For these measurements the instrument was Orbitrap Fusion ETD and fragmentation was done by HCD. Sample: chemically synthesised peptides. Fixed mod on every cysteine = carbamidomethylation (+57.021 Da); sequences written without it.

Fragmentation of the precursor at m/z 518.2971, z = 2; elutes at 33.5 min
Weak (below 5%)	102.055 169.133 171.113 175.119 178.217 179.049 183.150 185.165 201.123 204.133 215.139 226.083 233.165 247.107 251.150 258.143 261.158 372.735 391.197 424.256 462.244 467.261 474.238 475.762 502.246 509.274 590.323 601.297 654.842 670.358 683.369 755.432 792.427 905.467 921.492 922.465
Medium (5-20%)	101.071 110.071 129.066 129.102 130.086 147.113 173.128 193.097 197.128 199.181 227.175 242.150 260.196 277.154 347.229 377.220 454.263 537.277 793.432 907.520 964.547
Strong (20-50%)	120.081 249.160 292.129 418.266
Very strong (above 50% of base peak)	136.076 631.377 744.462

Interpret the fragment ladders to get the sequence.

The precursor ion at m/z 518.2971 carries charge 2+, so its neutral mass is 1034.580 Da.

y ladder (C-terminus first), start = water + proton (19.018):
y1 147.113: +128.095 = K
y2 260.196: +113.083 = L/I
y3 347.229: +87.033 = S
y4 418.266: +71.037 = A
y6 631.377: +213.111 = a gap that may be G + R, or N + V (this step gives no order)
y7 744.462: +113.085 = L/I
y8 907.520: +163.058 = Y
y9 964.547: +57.027 = G
The gap from the last y ion to the whole peptide (MH+) is 71.04, which corresponds to A

With a proton (1.007) as the starting point, the b ladder from the N-terminus reads:
b? 129.066: +128.059 = a gap that may be Q, or A + G (this step gives no order)
b? 292.129: +163.063 = Y

From these steps alone: AGYL[213.111]ASLK. L is written for L/I.

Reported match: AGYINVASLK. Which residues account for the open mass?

NV weighs 213.111, for the gap of 213.111.
The whole peptide comes to 1034.576 Da, against 1034.580 measured.

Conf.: near certain
Fragment annotation: 147.113 = y1 +K, 260.196 = y2 +L, 347.229 = y3 +S, 418.266 = y4 +A, 631.377 = y6 +NV, 744.462 = y7 +I, 372.735 = y7++, 907.520 = y8 +Y, 454.263 = y8++, 964.547 = y9 +G, 129.066 = b2 +AG, 292.129 = b3 +Y, 129.102 = y1-H2O, 130.086 = y1-NH3, 601.297 = b6-NH3, 101.071 = a2, 171.113 = int. VA, 173.128 = int. SL-CO, 201.123 = int. SL, 249.160 = int. YI-CO, 258.143 = int. VAS, 277.154 = int. YI, 391.197 = int. YIN, 136.076 = Y immonium